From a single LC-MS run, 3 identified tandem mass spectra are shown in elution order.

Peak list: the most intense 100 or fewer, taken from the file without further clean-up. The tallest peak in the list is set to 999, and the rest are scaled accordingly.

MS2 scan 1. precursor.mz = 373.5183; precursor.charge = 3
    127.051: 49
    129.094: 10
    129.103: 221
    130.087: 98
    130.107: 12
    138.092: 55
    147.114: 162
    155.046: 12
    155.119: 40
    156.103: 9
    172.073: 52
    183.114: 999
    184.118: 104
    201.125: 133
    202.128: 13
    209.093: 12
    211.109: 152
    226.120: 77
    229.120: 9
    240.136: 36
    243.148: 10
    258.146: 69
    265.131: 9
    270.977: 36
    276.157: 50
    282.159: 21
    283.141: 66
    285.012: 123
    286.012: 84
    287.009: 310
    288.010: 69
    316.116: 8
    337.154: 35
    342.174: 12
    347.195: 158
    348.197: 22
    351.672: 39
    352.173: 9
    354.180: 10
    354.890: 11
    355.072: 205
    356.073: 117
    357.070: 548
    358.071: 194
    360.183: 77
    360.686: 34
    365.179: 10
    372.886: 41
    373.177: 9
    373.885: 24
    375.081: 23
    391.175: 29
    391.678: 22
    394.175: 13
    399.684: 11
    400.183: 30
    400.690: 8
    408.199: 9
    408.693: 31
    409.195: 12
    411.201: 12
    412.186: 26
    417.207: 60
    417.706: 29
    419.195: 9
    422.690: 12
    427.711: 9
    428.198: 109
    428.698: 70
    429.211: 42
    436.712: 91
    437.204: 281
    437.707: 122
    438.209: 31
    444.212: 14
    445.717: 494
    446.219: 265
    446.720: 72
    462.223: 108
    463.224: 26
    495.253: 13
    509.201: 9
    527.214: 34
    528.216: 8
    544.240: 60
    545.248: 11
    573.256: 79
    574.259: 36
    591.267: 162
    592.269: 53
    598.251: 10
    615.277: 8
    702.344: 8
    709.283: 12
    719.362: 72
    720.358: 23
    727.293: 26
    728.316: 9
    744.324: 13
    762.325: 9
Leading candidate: EVGNKEDAEK [99%]
Explained intensity: 47%
Fragment assignments:
mz,ion
147.114,y1
276.157,y2
347.195,y3
462.223,y4
591.267,y5
719.362,y6
360.183,y6^2
417.207,y7^2
445.717,y8^2
495.253,y9^2
229.120,b2
400.183,b4
129.103,y1-H2O
130.087,y1-NH3
444.212,y4-H2O
573.256,y5-H2O
351.672,y6-NH3^2
408.199,y7-H2O^2
408.693,y7-NH3^2
436.712,y8-H2O^2
437.204,y8-NH3^2
211.109,b2-H2O
201.125,a2
258.146,a3
172.073,internal GN
243.148,internal NK
316.116,internal EDA
373.177,internal KED
429.211,internal GNKE
130.107,y1-H2O isotope
202.128,a2 isotope
348.197,y3 isotope
352.173,y6-NH3^2 isotope
360.686,y6^2 isotope
409.195,y7-NH3^2 isotope
417.706,y7^2 isotope
437.707,y8-NH3^2 isotope
438.209,y8-NH3^2 2nd isotope
446.219,y8^2 isotope
446.720,y8^2 2nd isotope
463.224,y4 isotope
574.259,y5-H2O isotope
592.269,y5 isotope

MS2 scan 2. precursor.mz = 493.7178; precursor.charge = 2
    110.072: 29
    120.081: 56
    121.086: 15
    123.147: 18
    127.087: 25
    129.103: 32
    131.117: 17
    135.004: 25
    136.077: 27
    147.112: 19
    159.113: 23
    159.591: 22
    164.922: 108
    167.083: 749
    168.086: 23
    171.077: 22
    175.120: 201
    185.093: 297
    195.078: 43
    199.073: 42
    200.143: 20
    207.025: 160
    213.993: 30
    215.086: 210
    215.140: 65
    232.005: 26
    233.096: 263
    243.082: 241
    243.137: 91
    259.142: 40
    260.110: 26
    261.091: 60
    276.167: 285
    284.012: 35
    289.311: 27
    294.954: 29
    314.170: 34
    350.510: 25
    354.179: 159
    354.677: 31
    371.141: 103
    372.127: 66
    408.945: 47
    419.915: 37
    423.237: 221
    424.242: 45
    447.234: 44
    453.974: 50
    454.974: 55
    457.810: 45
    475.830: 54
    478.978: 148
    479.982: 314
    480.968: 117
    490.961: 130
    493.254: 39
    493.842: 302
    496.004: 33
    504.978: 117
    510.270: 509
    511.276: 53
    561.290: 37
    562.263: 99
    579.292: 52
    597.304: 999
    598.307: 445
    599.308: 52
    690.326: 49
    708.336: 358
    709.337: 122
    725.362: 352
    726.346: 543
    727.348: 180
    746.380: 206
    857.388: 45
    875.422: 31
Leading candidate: EMQ[Deamidated]SSFTR [99%]
Explained intensity: 50%
Fragment assignments:
mz,ion
175.120,y1
276.167,y2
423.237,y3
510.270,y4
597.304,y5
726.346,y6
857.388,y7
261.091,b2
259.142,y2-NH3
579.292,y5-H2O
708.336,y6-H2O
243.082,b2-H2O
372.127,b3-H2O
233.096,a2
120.081,immonium F
121.086,immonium F isotope
424.242,y3 isotope
511.276,y4 isotope
598.307,y5 isotope
599.308,y5 2nd isotope
709.337,y6-H2O isotope
727.348,y6 isotope

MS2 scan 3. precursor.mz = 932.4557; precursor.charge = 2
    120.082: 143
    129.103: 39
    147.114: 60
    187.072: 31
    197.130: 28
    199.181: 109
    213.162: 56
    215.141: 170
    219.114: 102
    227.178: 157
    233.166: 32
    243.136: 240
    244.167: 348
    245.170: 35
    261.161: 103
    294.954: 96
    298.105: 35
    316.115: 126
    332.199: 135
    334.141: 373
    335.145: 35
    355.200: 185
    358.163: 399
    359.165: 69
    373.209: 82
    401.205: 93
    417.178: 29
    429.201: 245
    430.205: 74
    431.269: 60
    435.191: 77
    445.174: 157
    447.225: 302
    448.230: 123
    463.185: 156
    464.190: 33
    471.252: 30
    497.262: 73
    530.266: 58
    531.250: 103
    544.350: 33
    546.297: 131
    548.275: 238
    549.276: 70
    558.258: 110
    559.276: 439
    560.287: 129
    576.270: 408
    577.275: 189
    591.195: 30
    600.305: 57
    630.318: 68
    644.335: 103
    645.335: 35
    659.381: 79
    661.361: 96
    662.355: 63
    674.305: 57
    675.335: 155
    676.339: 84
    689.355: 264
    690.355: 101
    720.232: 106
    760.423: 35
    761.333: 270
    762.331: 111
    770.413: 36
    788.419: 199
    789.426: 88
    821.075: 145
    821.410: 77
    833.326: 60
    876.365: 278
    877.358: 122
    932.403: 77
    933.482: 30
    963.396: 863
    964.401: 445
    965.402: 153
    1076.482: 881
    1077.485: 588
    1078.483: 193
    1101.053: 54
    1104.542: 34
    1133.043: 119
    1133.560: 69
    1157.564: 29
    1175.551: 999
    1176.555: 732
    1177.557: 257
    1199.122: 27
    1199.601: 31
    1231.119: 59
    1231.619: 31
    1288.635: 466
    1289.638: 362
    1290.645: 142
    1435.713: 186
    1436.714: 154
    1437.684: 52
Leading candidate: LEDAFIVISDSDGEEPK [99%]
Explained intensity: 81%
Fragment assignments:
mz,ion
147.114,y1
244.167,y2
373.209,y3
559.276,y5
674.305,y6
761.333,y7
876.365,y8
963.396,y9
1076.482,y10
1175.551,y11
1288.635,y12
1435.713,y13
243.136,b2
358.163,b3
429.201,b4
576.270,b5
689.355,b6
788.419,b7
129.103,y1-H2O
355.200,y3-H2O
558.258,b5-H2O
770.413,b7-H2O
215.141,a2
401.205,a4
548.275,a5
661.361,a6
187.072,internal DA
213.162,internal IV
219.114,internal AF
233.166,internal FI-CO
261.161,internal FI
298.105,internal EDA-H2O
316.115,internal EDA
332.199,internal AFI
334.141,internal DAF
431.269,internal AFIV
447.225,internal DAFI
463.185,internal EDAF
120.082,immonium F
245.170,y2 isotope
335.145,internal DAF isotope
359.165,b3 isotope
430.205,b4 isotope
448.230,internal DAFI isotope
464.190,internal EDAF isotope
549.276,a5 isotope
577.275,b5 isotope
690.355,b6 isotope
762.331,y7 isotope
789.426,b7 isotope
964.401,y9 isotope
965.402,y9 2nd isotope
1077.485,y10 isotope
1078.483,y10 2nd isotope
1176.555,y11 isotope
1177.557,y11 2nd isotope
1289.638,y12 isotope
1290.645,y12 2nd isotope
1436.714,y13 isotope

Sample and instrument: The biological source of the sample is Homo sapiens. Digestion protease: trypsin. Fragmentation | HCD.